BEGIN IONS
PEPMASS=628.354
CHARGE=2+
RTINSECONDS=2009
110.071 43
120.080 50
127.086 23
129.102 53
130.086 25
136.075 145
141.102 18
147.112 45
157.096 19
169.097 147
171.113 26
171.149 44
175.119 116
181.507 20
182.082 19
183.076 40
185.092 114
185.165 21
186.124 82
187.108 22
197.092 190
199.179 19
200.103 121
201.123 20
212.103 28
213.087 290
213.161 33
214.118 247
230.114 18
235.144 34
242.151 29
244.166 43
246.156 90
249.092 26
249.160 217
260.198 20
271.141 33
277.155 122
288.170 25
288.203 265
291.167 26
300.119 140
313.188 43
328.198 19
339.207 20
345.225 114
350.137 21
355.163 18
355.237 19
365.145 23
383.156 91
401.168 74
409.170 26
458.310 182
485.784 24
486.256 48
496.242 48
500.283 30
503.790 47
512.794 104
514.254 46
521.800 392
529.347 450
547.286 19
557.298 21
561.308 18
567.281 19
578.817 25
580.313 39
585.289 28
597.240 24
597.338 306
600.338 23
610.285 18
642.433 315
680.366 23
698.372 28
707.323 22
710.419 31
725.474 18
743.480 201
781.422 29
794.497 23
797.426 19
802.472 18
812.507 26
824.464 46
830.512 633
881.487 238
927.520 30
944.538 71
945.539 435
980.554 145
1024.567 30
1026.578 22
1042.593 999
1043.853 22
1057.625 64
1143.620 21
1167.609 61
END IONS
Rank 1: VNPDSTLALVAR
Conf.: secure, 99%
Elemental formula: C54H94N16O18
Theoretical neutral mass: 1254.6932 Da
Share of listed intensity explained: 61%
Bonds covered: 11 of 11
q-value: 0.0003
Protein match: Pre-rRNA-processing protein TSR1 homolog (Tsr1, Q9VP47)
Position in protein: 676-687
Neutral mass: 1254.693 Da
Ion assignments: 1042.59 -> y10 | 830.51 -> y8 | 529.35 -> y5 | 945.54 -> y9 | 521.80 -> y10(2+) | 642.43 -> y6 | 213.09 -> internal-PD | 214.12 -> b2 | 743.48 -> y7 | 197.09 -> b2-NH3 | 458.31 -> y4 | 300.12 -> internal-PDS | 175.12 -> y1 | 185.09 -> internal-PD-CO | 345.23 -> y3 | 512.79 -> y10-H2O(2+) | 246.16 -> y2 | 186.12 -> a2 | 401.17 -> internal-PDST | 514.25 -> internal-PDSTL | 213.16 -> internal-LV | 927.52 -> y9-H2O | 212.10 -> internal-NP | 585.29 -> internal-PDSTLA | 812.51 -> y8-H2O | 171.11 -> internal-VA | 409.17 -> b4-NH3 | 578.82 -> y11(2+) | 185.17 -> internal-LV-CO | 355.24 -> internal-ALVA | 328.20 -> y3-NH3 | 725.47 -> y7-H2O

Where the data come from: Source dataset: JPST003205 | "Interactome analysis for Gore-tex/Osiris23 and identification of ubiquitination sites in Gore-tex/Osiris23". The biological material was derived from Drosophila melanogaster. Sample conditions: strain: Schneider 2 (S2) cells; material: cultured cells; medium: Sf-900II serum-free medium. The digesting enzyme was trypsin.